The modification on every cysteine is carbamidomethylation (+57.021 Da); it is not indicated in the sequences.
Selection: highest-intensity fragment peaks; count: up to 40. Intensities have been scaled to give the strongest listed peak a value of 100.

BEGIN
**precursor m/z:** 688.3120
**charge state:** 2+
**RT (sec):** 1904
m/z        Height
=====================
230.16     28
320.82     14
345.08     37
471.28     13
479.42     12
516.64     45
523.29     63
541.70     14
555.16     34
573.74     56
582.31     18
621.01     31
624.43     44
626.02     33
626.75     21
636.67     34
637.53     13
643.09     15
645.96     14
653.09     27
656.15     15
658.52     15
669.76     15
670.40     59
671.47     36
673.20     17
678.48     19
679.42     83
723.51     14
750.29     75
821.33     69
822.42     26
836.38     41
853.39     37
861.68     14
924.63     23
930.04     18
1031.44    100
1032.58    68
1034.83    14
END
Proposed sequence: NDDPIANIDTCK 0.99
Modifications: only the fixed ones; Explained intensity: 55%; Cleavages seen: 5 of 11; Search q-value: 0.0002; Residues whose order the peaks leave open: N1-D2, P4-I5, N7-I8, D9-K12
Peak identities:
ion	m/z
y9	1031.44
parent-H2O^2+	679.42
y6	750.29
y7	821.33
y9 isotope	1032.58
y4	523.29
y10^2+	573.74
y9^2+	516.64
b8	853.39
b3	345.08
b5	555.16
b2	230.16
y7 isotope	822.42

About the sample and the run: The sample analysed here came from Verticillium longisporum. Digestion of the proteins employed trypsin. These are CID spectra acquired on LTQ Orbitrap Velos. Fragment tolerance: 0.5 m/z.